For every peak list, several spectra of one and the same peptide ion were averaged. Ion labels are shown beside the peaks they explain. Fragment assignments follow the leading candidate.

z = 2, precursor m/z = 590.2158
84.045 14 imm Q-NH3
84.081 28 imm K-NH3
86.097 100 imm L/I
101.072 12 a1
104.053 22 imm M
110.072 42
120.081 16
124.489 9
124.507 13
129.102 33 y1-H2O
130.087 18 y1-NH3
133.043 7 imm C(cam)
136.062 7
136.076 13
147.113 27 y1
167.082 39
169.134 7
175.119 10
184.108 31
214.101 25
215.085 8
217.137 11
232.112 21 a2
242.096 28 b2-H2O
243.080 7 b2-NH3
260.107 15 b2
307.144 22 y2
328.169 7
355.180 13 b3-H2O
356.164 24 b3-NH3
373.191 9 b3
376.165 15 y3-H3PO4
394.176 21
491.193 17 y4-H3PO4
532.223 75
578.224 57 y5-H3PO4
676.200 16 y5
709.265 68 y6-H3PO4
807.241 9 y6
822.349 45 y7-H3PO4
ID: QMLMSDS[Phospho]C[Carbamidomethyl]K (confidence 50%); alternatively QMLMS[Phospho]DSC[Carbamidomethyl]K (confidence 50%)

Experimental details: Taxon: Escherichia coli. The data were collected using HCD fragmentation.